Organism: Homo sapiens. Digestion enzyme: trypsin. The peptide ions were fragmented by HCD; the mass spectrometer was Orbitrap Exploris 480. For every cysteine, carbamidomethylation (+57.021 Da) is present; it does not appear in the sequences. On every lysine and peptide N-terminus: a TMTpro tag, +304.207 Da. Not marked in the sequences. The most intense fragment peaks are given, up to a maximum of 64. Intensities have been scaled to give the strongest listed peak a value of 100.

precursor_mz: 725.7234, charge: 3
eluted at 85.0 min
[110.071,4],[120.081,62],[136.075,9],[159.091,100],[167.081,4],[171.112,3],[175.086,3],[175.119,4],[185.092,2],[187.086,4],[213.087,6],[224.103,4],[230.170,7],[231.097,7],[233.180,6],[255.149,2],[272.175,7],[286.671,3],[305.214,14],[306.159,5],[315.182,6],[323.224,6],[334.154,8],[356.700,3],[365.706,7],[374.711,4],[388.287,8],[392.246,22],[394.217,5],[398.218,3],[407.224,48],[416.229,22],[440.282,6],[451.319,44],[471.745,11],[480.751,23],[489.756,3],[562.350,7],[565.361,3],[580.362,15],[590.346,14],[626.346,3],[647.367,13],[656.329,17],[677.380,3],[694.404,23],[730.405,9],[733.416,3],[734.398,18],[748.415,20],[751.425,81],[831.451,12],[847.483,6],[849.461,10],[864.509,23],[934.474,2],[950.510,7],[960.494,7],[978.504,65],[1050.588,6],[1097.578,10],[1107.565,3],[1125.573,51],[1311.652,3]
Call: SPTGTTEFWLGNEK
Est. probability: 99%
Alternative assignments: none in contention
Modifications: only the fixed ones | Bonds covered: 12 of 13 | Species: Homo sapiens | Residues whose order the peaks leave open: P2-T3
Labelled peaks: [(120.081, "Imm-F"), (159.091, "Imm-W"), (171.112, "int LG"), (213.087, "int TE-H2O"), (231.097, "int TE"), (305.214, "intact tag"), (306.159, "int FW-CO"), (334.154, "int FW"), (392.246, "b1"), (451.319, "y1"), (562.350, "a3"), (580.362, "y2"), (590.346, "b3"), (647.367, "b4"), (677.380, "y3-NH3"), (694.404, "y3"), (730.405, "b5-H2O"), (733.416, "y4-H2O"), (734.398, "y4-NH3"), (748.415, "b5"), (751.425, "y4"), (831.451, "b6-H2O"), (847.483, "y5-NH3"), (849.461, "b6"), (864.509, "y5"), (950.510, "a7"), (960.494, "b7-H2O"), (978.504, "b7"), (1050.588, "y6"), (1097.578, "a8"), (1107.565, "b8-H2O"), (1125.573, "b8"), (1311.652, "b9")]